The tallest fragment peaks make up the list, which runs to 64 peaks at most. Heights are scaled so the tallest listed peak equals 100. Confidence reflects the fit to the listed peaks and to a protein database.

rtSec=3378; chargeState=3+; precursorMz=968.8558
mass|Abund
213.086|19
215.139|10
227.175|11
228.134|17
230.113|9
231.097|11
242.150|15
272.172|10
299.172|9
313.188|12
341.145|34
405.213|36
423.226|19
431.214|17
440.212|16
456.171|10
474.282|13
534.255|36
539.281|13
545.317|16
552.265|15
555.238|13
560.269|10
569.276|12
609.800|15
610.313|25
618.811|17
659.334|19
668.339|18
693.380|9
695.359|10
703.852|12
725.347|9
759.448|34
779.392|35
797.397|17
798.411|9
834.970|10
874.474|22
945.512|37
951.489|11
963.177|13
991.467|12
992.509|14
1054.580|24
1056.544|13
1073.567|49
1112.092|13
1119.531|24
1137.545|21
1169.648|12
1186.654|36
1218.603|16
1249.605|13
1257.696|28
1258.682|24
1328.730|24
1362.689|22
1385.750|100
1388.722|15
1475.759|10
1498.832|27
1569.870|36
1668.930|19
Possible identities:
- QPLTEIDPDQVVAIGAAIQADTLAGNKR (99%)
Matched intensity: 65%; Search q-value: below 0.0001; Neutral mass: 2903.546 Da
What each peak is: 1385.75 y14 | 1073.57 y10 | 945.51 y9 | 1569.87 y16 | 1186.65 y11 | 779.39 b7-H2O | 341.15 internal PDQ | 759.45 y7 | 1257.70 y12 | 1498.83 y15 | 1054.58 y21++ | 1119.53 b10-H2O | 1328.73 y13 | 874.47 y8 | 1137.55 b10 | 423.23 b4-NH3 | 213.09 internal DP | 1668.93 y17 | 797.40 b7 | 545.32 y5 | 440.21 internal PDQV | 1218.60 b11-H2O | 242.15 internal IQ | 552.27 b5-NH3 | 963.18 precursor-NH3+++ | 1112.09 y22++ | 1056.54 y10-NH3 | 474.28 y4 | 539.28 internal PDQVV | 313.19 internal AIQ | 991.47 b9-H2O | 231.10 internal TE | 456.17 internal DPDQ | 215.14 internal LT | 834.97 y17++ | 693.38 y14++
Probable co-eluting peptide: GGIAYLLEQEYDISLPR, 2+, precursor 969.01. Ions: 228.13 b3 | 272.17 y2 | 299.17 b4 | 992.51 y8 | 1249.61 y10 | 1362.69 y11

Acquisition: Proteins were digested with trypsin. The data come from Q Exactive.